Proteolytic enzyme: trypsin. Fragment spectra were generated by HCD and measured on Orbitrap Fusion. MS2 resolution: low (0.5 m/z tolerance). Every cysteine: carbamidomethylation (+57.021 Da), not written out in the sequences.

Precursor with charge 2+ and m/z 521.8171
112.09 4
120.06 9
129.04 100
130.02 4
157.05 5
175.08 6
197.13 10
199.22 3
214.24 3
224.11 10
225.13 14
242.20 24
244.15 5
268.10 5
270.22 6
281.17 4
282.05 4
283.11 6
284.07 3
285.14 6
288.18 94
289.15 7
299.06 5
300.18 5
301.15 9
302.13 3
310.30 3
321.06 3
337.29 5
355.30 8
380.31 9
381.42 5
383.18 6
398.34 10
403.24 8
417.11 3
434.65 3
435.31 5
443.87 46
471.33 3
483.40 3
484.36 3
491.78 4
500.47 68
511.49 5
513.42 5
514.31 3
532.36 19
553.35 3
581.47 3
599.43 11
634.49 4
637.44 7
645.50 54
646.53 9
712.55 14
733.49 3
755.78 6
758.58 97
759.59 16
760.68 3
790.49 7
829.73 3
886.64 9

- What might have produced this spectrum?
  (+43.01)-IKLLEDIR 0.85

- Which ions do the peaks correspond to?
    129.04 a1
  175.08 y1
  268.10 b2-NH3
  270.22 y2-H2O
  285.14 b2
  288.18 y2
  380.31 b3-H2O
  398.34 b3
  403.24 y3
  443.87 y7^2
  511.49 b4
  532.36 y4
  645.50 y5
  646.53 y5 M+1
  758.58 y6
  759.59 y6 M+1
  886.64 y7